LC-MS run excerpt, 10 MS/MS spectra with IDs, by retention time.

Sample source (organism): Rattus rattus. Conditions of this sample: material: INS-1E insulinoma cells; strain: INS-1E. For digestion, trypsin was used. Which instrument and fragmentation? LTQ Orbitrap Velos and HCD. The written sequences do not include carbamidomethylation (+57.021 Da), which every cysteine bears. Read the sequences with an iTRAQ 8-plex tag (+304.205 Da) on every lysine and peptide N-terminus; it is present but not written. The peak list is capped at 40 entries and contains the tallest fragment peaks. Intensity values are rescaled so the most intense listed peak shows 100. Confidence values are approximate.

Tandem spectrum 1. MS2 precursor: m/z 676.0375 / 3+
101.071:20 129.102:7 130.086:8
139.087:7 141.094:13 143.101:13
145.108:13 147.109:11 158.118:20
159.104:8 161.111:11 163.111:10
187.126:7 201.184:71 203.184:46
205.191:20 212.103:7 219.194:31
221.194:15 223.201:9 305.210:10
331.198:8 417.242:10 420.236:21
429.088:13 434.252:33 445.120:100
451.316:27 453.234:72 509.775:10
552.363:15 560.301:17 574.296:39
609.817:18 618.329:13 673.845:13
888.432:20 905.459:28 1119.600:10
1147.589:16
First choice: EAREDLEAQQTK
Certainty: high, 99%
Other candidates: -
Annotation:
453.234: b5++
574.296: b7++
434.252: b1
905.459: b5
451.316: y1
888.432: b5-NH3
101.071: immonium Q
609.817: b8++
1147.589: b7
552.363: y2
673.845: b9++
305.210: intact tag
1119.600: a7
509.775: b6++
331.198: b3++

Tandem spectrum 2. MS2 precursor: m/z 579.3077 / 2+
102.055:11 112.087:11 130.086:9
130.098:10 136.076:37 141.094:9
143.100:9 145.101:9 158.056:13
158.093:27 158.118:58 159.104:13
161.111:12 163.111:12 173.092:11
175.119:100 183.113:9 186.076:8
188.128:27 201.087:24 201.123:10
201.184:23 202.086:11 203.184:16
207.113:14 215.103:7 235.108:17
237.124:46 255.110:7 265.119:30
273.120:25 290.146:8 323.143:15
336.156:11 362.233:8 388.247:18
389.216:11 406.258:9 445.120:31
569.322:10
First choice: TYAEVDR
Certainty: high, 98%
Other candidates: -
Annotation:
175.119: y1
136.076: immonium Y
158.093: y1-NH3
273.120: y2-NH3
389.216: y3
112.087: immonium R-NH3
102.055: immonium E
569.322: b2
406.258: b1
290.146: y2

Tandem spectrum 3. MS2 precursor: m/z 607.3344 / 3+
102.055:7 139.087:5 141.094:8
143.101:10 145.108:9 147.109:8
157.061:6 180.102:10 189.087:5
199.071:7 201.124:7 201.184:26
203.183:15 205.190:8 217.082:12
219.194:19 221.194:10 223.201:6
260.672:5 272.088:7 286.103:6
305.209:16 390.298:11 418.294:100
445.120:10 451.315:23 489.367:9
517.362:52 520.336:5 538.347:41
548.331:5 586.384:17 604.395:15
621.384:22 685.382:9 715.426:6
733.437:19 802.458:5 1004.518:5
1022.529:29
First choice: LVSESSDIM(ox)SK
Certainty: high, 99%
Other candidates: -
Annotation:
418.294: b1
517.362: b2
538.347: y2
1022.529: b7
451.315: y1
621.384: y3-CH4SO
733.437: b4
586.384: b3-H2O
305.209: intact tag
604.395: b3
217.082: int SE
390.298: a1
685.382: y3
489.367: a2
199.071: int SE-H2O
102.055: immonium E
715.426: b4-H2O
189.087: int SE-CO
802.458: b5-H2O
520.336: y2-H2O
260.672: y2-H2O++
1004.518: b7-H2O

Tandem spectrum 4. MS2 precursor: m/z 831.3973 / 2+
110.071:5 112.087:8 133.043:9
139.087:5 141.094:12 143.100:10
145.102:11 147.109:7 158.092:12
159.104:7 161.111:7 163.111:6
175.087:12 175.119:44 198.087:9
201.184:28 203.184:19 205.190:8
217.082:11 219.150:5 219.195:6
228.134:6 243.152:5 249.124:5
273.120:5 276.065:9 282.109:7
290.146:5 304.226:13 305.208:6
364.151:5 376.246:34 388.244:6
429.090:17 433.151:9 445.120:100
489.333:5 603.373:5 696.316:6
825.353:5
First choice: ALNM(ox)SEFVCDR
Certainty: high, 99%
Other candidates: -
Annotation:
175.119: y1
376.246: b1
158.092: y1-NH3
433.151: y3-NH3
133.043: immonium C(cam)
112.087: immonium R-NH3
696.316: y5
305.208: intact tag
364.151: int SEF
273.120: y2-NH3
825.353: y6
603.373: b3
489.333: b2
290.146: y2

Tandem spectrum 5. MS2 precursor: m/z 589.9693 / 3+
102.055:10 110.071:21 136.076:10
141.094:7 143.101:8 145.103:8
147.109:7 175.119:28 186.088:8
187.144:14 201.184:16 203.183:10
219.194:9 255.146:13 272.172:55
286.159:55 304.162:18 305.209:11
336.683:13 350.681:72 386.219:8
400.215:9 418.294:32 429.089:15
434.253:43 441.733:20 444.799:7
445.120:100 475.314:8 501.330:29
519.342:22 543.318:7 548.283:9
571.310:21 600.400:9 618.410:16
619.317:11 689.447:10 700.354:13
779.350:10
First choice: ITVAGQDCAFEPR
Certainty: high, 99%
Other candidates: -
Annotation:
272.172: y2
418.294: b1
501.330: b2-H2O
175.119: y1
519.342: b2
618.410: b3
255.146: y2-NH3
305.209: intact tag
619.317: y5
102.055: immonium E
689.447: b4
779.350: y6
600.400: b3-H2O
548.283: y4

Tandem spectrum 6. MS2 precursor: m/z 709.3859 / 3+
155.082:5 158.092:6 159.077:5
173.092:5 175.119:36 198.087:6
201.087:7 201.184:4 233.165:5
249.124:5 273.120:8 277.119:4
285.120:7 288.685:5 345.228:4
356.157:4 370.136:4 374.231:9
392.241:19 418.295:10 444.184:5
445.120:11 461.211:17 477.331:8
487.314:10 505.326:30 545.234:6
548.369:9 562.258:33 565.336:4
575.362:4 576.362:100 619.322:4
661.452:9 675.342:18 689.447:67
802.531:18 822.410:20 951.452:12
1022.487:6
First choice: SLALLSGGTAEFITGNDR
Certainty: high, 99%
Other candidates: -
Annotation:
576.362: b3
689.447: b4
175.119: y1
562.258: y5
505.326: b2
822.410: y7
392.241: b1
675.342: y6
802.531: b5
461.211: y4
951.452: y8
487.314: b2-H2O
548.369: a3
661.452: a4
477.331: a2
273.120: y2-NH3
201.087: int AE
158.092: y1-NH3
1022.487: y9
545.234: y5-NH3
155.082: int TA-H2O
173.092: int TA
249.124: int EF-CO
159.077: int GT
444.184: y4-NH3
277.119: int EF

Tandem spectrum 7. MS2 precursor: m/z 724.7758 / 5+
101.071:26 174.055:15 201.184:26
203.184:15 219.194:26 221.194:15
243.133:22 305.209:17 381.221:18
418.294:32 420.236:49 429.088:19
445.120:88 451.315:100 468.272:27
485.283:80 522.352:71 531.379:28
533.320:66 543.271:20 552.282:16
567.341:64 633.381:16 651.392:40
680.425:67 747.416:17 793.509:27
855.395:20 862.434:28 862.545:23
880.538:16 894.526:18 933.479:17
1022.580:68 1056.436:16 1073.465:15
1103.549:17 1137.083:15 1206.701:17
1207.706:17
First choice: DLVDDATSLVQLYHM(ox)LHPEGQSAQEAK
Certainty: fairly high, 90%
Other candidates: -
Annotation:
451.315: y1
522.352: y2
533.320: b2
420.236: b1
651.392: y3
862.434: b5
101.071: immonium Q
381.221: y4-H2O++
1103.549: b8-H2O
933.479: b6
747.416: b4
305.209: intact tag
633.381: y3-H2O

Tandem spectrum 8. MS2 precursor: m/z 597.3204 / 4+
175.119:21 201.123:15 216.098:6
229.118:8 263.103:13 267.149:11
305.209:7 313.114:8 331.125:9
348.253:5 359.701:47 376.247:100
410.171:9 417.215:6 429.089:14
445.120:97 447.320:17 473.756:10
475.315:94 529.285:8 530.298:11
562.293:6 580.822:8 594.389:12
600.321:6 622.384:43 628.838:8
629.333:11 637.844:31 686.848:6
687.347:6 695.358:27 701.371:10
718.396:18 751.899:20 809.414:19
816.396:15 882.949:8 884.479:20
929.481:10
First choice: AVFFDLDNTLIDTAGASRR
Certainty: high, 99%
Other candidates: -
Annotation:
376.247: b1
475.315: b2
359.701: y7++
622.384: b3
637.844: y12++
695.358: y13++
175.119: y1
884.479: b5
751.899: y14++
809.414: y15++
718.396: y7
447.320: a2
201.123: int DL-CO
816.396: y8-NH3
263.103: int FD
594.389: a3
629.333: y12-NH3++
530.298: y10++
473.756: y9++
929.481: y9-NH3
701.371: y7-NH3
410.171: int FFD
331.125: int DNT
529.285: y5-NH3
628.838: y12-H2O++
580.822: y11++
882.949: y16++
313.114: int DNT-H2O
229.118: int DL
305.209: intact tag
216.098: int NT
687.347: y13-NH3++ iso1
417.215: y8++
686.848: y13-NH3++
600.321: y6-NH3
348.253: a1

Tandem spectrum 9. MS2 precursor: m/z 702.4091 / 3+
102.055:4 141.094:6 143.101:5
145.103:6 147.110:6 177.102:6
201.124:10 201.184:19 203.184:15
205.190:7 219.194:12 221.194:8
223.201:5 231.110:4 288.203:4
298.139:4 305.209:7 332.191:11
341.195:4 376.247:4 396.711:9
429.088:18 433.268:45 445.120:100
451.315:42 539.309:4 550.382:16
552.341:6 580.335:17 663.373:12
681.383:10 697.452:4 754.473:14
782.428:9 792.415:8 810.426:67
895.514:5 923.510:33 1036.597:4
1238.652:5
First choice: QFTELLSDIGFVK
Certainty: high, 99%
Other candidates: -
Annotation:
810.426: b4
433.268: b1
451.315: y1
923.510: b5
580.335: b2
550.382: y2
754.473: y4
663.373: b3-H2O
201.124: int LS
681.383: b3
782.428: a4
792.415: b4-H2O
305.209: intact tag
552.341: a2
895.514: a5
1238.652: b8
697.452: y3
102.055: immonium E
1036.597: b6

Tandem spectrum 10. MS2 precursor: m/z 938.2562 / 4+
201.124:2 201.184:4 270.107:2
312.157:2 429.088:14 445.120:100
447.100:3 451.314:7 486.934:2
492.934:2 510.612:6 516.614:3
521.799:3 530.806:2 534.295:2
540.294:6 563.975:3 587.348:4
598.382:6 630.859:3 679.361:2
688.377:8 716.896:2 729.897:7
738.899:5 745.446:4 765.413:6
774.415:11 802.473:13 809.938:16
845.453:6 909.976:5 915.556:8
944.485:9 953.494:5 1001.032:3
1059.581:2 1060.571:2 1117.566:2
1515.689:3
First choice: RTGPAATTLSDTAAAESLVDSSEVTVIGFFK
Certainty: high, 99%
Other candidates: -
Annotation:
809.938: b14++
802.473: y4
774.415: b13++
944.485: b17-H2O++
915.556: y5
688.377: b11++
729.897: b12-H2O++
451.314: y1
598.382: y2
845.453: b15++
765.413: b13-H2O++
738.899: b12++
953.494: b17++
909.976: b16++
587.348: b9++
745.446: y3
521.799: b8-H2O++
1001.032: b18-H2O++
630.859: b10++
530.806: b8++
201.124: int LS
1059.581: b19++
679.361: b11-H2O++